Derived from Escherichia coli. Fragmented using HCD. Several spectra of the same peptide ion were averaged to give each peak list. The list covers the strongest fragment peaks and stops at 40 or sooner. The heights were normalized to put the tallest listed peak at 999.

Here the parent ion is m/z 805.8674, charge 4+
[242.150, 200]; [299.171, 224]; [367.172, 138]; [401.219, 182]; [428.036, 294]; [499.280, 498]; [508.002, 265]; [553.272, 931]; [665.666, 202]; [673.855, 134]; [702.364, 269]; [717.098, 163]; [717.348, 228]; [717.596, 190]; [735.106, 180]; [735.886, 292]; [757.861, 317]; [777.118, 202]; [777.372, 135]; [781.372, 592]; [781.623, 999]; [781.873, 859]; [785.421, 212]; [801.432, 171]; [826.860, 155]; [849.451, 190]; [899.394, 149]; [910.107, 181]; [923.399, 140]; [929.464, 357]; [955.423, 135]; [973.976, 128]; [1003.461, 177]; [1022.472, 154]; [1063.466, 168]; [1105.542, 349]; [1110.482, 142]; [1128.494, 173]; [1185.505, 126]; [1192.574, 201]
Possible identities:
#1 GEAHDQEFTIHC[+57.0215]QVSGLSEPVVGTGSS[+79.9663]RR (prob. 35%)
#2 GEAHDQEFTIHC[+57.0215]QVSGLSEPVVGTGS[+79.9663]SRR (prob. 35%)
#3 GEAHDQEFTIHC[+57.0215]QVSGLSEPVVGT[+79.9663]GSSRR (prob. 20%)
Same sequence; the site is what is uncertain.
From protein: Ribonuclease 3 (rnc, P0A7Y0); Position in protein: 181-209; Taxon: Escherichia coli
Assigned peaks, taking the likeliest candidate: 401.219 y8-H3PO4++, 499.280 y10-H3PO4++, 702.364 y7-H3PO4+, 735.886 y15-H3PO4++, 781.372 p-H3PO4++++, 781.623 p-H3PO4++++ isotope, 781.873 p-H3PO4++++ 2nd isotope, 785.421 y16-H3PO4++, 801.432 y8-H3PO4+, 826.860 b14++, 849.451 y17-H3PO4++, 929.464 y18-H3PO4++, 955.423 b17++, 1063.466 b19++, 1110.482 b10-H2O+, 1128.494 b10+